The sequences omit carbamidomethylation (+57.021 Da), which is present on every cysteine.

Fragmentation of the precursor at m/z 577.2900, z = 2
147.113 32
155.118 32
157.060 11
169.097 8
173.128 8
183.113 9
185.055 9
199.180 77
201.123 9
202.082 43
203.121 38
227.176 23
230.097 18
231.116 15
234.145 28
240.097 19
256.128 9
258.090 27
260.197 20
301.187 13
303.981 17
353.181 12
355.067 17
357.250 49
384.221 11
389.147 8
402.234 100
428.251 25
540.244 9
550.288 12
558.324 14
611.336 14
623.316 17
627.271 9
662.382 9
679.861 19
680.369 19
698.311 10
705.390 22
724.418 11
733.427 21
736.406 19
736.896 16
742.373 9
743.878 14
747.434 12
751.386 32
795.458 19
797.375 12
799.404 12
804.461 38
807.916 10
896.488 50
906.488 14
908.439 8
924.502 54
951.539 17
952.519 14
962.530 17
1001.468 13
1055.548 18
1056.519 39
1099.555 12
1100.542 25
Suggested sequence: PCYATLFGPK
How sure: 0.99
PTMs: only the fixed ones
Calculated monoisotopic mass: 1152.5638 Da
Mass error: +1.5 ppm
Intensity explained: 16%
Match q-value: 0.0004
Source protein: Cysteine-rich protein 2 (CRIP2, Q0VFX8)
Location: 56-65
Protein's organism: Bos taurus
Neutral mass: 1152.565 Da
Fragment assignments:
147.113  y(1)
230.097  a(2)
258.090  b(2)
301.187  y(3)
662.382  y(6)
733.427  y(7)
896.488  y(8)
1056.519  y(9)

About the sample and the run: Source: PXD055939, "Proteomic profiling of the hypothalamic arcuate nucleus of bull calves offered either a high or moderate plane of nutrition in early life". The sample originates from Bos taurus. Cleaved with trypsin. Note that the data were acquired on Q Exactive HF with HCD fragmentation.